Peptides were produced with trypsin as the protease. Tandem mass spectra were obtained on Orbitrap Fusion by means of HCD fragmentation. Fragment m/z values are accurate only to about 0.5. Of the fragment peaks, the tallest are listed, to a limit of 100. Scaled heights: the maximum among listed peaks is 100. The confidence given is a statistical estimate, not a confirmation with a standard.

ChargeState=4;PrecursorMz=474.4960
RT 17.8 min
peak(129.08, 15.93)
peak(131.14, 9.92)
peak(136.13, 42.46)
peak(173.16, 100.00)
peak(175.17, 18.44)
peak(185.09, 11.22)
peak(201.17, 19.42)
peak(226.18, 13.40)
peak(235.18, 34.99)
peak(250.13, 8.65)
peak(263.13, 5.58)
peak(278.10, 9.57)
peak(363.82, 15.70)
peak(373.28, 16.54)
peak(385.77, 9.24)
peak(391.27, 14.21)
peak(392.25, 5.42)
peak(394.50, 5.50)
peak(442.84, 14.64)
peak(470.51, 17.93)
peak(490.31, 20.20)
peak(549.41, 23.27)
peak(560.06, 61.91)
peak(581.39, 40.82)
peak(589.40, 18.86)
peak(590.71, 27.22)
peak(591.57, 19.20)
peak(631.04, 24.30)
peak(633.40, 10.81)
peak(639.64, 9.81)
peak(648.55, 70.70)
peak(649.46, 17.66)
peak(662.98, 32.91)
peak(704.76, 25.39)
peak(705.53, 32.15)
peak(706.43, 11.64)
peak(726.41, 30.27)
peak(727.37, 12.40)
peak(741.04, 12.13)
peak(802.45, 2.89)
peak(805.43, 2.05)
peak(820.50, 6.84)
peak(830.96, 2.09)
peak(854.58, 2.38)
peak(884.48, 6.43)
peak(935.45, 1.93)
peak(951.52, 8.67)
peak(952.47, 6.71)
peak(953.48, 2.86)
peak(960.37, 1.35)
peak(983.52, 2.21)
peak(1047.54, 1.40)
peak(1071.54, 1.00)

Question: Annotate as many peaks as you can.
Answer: 175.17 -> y1 | 391.27 -> y3 | 490.31 -> y4 | 589.40 -> y5 | 726.41 -> y6 | 363.82 -> y6²⁺ | 854.58 -> y7 | 951.52 -> y8 | 590.71 -> y10²⁺ | 394.50 -> y10³⁺ | 648.55 -> y11²⁺ | 704.76 -> y12²⁺ | 201.17 -> b2 | 373.28 -> y3-H2O | 173.16 -> a2 | 802.45 -> a8 | 727.37 -> y6 M+1 | 952.47 -> y8 M+1

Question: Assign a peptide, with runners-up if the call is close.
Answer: SLQSALDDNPKHVVSER
Est. probability: 99%

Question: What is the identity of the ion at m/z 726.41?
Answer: Ion y6 is the peak at m/z 726.41: the last 6 residues (HVVSER), charge 1+.

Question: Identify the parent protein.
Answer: Serine/threonine-protein kinase VRK3 (Vrk3, Q8K3G5), residues 244 to 260.

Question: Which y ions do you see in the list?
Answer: y1, y3, y4, y5, y6, y7, y8, y10, y11 and y12.